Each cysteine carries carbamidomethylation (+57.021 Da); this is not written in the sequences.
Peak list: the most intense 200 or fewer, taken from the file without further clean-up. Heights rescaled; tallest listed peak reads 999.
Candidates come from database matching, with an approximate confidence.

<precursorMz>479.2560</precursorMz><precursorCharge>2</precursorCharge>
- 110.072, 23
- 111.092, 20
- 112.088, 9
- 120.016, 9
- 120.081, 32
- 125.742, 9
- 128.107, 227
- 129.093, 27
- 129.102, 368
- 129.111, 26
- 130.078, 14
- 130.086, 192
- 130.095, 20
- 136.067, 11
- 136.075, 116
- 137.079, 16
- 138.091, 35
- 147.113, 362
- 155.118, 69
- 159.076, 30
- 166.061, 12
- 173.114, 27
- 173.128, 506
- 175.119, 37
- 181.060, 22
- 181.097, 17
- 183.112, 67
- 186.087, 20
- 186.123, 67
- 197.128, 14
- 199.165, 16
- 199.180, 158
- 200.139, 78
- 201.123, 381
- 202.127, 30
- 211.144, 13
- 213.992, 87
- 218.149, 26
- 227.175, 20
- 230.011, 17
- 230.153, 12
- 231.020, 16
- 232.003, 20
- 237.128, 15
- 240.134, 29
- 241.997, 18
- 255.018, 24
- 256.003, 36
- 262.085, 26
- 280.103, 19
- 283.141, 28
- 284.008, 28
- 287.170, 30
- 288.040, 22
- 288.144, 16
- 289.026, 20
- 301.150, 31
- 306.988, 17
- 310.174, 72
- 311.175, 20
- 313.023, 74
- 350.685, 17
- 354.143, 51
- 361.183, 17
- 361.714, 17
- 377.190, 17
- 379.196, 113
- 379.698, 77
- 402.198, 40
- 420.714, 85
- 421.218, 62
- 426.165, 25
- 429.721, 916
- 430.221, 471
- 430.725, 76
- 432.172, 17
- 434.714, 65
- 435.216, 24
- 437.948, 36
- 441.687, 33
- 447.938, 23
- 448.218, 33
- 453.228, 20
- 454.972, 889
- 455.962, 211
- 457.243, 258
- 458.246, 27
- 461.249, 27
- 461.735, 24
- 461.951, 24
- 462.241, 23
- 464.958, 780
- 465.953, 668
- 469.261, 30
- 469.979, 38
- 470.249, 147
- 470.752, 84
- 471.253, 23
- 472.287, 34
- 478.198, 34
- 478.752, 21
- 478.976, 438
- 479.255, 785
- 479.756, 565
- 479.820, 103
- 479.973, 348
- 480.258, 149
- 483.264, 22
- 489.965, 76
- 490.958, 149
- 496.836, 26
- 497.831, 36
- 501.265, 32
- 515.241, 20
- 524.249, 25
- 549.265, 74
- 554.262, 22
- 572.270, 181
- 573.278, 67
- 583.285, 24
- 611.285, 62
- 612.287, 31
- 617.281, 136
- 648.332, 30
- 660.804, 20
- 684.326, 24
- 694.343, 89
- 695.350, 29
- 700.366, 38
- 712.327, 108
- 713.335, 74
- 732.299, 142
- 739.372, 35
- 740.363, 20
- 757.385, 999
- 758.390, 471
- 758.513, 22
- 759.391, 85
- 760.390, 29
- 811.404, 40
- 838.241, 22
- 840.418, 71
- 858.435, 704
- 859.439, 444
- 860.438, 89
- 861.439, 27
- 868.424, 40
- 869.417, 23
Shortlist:
1. VTGKDFYK (99%)
Mods: none
Molecular formula: C45H68N10O13
Calculated monoisotopic mass: 956.4967 Da
Precursor error: +0.7 ppm
Intensity explained: 59%
Source protein: Thioredoxin domain-containing protein 3 (NME8, Q8N427)
Residues: 500-507
Organism: Homo sapiens
Precursor neutral mass: 956.497 Da
Residues whose order the peaks leave open: none
Peak annotations:
mz,ion
147.113,y1
310.174,y2
457.243,y3
572.270,y4
700.366,y5
350.685,y5++
757.385,y6
379.196,y6++
858.435,y7
429.721,y7++
201.123,b2
501.265,b5
648.332,b6
811.404,b7
129.102,y1-H2O
130.086,y1-NH3
554.262,y4-H2O
739.372,y6-H2O
740.363,y6-NH3
840.418,y7-H2O
420.714,y7-H2O++
183.112,b2-H2O
240.134,b3-H2O
173.128,a2
470.249,precursor-H2O++
479.255,precursor++
159.076,int TG
186.123,int GK
287.170,int TGK
301.150,int GKD
402.198,int TGKD
426.165,int DFY
448.218,int GKDF
120.081,immonium F
136.075,immonium Y
137.079,immonium Y isotope
202.127,b2 isotope
311.175,y2 isotope
379.698,y6++ isotope
421.218,y7-H2O++ isotope
430.221,y7++ isotope
430.725,y7++ 2nd isotope
458.246,y3 isotope
470.752,precursor-H2O++ isotope
471.253,precursor-H2O++ 2nd isotope
479.756,precursor++ isotope
480.258,precursor++ 2nd isotope
573.278,y4 isotope
758.390,y6 isotope
759.391,y6 2nd isotope
760.390,y6 3rd isotope
859.439,y7 isotope
860.438,y7 2nd isotope
861.439,y7 3rd isotope

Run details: The specimen is from Homo sapiens. Protease: trypsin. Note that fragmentation was by HCD.